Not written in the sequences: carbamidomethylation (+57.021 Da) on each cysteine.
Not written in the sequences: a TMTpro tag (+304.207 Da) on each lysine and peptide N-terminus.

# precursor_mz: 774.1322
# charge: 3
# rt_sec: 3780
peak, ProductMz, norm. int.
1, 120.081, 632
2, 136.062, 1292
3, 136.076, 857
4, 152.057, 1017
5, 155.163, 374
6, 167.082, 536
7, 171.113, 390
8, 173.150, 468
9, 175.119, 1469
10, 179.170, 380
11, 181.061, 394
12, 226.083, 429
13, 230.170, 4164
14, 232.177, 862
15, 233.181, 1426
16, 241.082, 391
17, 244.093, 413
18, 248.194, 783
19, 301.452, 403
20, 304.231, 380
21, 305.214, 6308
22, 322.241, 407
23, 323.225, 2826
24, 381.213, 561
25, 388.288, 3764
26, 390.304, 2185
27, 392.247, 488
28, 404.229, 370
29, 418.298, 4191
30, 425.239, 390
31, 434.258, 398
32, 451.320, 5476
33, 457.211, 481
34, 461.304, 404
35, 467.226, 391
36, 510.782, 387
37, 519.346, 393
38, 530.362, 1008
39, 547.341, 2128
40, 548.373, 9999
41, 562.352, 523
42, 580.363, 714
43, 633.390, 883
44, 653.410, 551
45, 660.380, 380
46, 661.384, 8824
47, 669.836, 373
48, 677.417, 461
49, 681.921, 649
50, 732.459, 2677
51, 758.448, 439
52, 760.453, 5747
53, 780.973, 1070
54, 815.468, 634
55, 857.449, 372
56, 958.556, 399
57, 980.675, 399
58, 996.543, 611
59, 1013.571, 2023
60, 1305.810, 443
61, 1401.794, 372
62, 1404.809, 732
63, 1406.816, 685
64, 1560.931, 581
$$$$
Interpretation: IENVPTGPNNKPK
Chance of being right: 99%
Modifications: only the fixed ones | Formula: C85[13C]21H177N21[15N]6O29 | Precursor error: +0.7 ppm | Share of listed intensity explained: 62% | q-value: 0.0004 | Precursor neutral mass: 2319.375 Da
Peak labels:
451.32 y1 +K
548.37 y2 +P
980.68 y3 +K
1305.81 y6 +PNN
653.41 y6^2+
681.92 y7^2+ +G
1560.93 y9 +PT
780.97 y9^2+
418.30 b1 +I
547.34 b2 +E
661.38 b3 +N
760.45 b4 +V
958.56 b6 +PT
530.36 y2-18
390.30 a1
519.35 a2
633.39 a3
732.46 a4
226.08 int(EN-18)
244.09 int(EN)
467.23 int(PTGPN)
758.45 int(PNNK)
305.21 tag ion

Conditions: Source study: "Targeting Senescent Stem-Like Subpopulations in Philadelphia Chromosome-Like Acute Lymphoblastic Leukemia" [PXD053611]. Origin (species): Mus musculus. Sample details: run type: fraction series; material: leukemia cells from xenograft; health: CRLF2-rearranged Ph-like B-cell acute lymphoblastic leukemia; treatment: ruxolitinib in vivo; extract: TiO2 phosphopeptide enrichment; mixed channels: ruxolitinib 0, 3, 7, 28, 56 days in two xenograft models; fraction: 16. Digestion enzyme: trypsin. Recorded with HCD fragmentation (instrument: Q Exactive HF).